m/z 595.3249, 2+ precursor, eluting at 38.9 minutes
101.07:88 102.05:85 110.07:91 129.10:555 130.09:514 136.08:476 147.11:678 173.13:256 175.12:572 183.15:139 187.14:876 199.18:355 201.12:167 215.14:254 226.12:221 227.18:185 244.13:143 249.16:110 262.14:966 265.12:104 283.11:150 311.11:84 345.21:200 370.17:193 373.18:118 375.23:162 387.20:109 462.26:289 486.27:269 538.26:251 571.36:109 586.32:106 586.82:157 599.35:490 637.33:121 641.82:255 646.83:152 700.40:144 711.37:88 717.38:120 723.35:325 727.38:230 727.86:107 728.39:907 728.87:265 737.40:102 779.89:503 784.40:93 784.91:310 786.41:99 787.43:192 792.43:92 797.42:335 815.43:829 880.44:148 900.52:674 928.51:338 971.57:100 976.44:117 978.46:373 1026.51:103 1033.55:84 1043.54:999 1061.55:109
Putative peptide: RSELLESLDK, firm
PTMs: none
Elemental formula: C50H88N14O19
Bond coverage: 8 of 9
Protein's organism: Zalophus californianus
Residues the ladder does not order: S2-E3
Explained peaks:
101.07:88 [?] 102.05:85 [imm. E] 110.07:91 [?] 129.10:555 [y1-H2O] 130.09:514 [y1-NH3] 136.08:476 [?] 147.11:678 [y1] 173.13:256 [int SL-CO] 175.12:572 [?] 183.15:139 [?] 187.14:876 [?] 199.18:355 [int LL-CO] 201.12:167 [int SL] 215.14:254 [?] 226.12:221 [?] 227.18:185 [int LL] 244.13:143 [y2-H2O] 249.16:110 [?] 262.14:966 [y2] 265.12:104 [?] 283.11:150 [?] 311.11:84 [?] 345.21:200 [?] 370.17:193 [?] 373.18:118 [b3] 375.23:162 [y3] 387.20:109 [?] 462.26:289 [y4] 486.27:269 [b4] 538.26:251 [?] 571.36:109 [a5] 586.32:106 [prec-H2O++] 586.82:157 [prec-NH3++] 599.35:490 [b5] 637.33:121 [?] 641.82:255 [?] 646.83:152 [?] 700.40:144 [?] 711.37:88 [b6-NH3] 717.38:120 [?] 723.35:325 [?] 727.38:230 [?] 727.86:107 [?] 728.39:907 [?] 728.87:265 [?] 737.40:102 [?] 779.89:503 [?] 784.40:93 [?] 784.91:310 [?] 786.41:99 [?] 787.43:192 [a7] 792.43:92 [?] 797.42:335 [b7-H2O] 815.43:829 [b7] 880.44:148 [?] 900.52:674 [a8] 928.51:338 [b8] 971.57:100 [?] 976.44:117 [?] 978.46:373 [?] 1026.51:103 [b9-NH3] 1033.55:84 [y9] 1043.54:999 [b9] 1061.55:109 [?]

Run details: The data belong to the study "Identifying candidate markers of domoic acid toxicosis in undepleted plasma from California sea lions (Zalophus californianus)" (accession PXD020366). This one is from Zalophus californianus. Sample details: material: plasma, undepleted. Proteolysis: trypsin. The mass spectrometer was Orbitrap Fusion Lumos.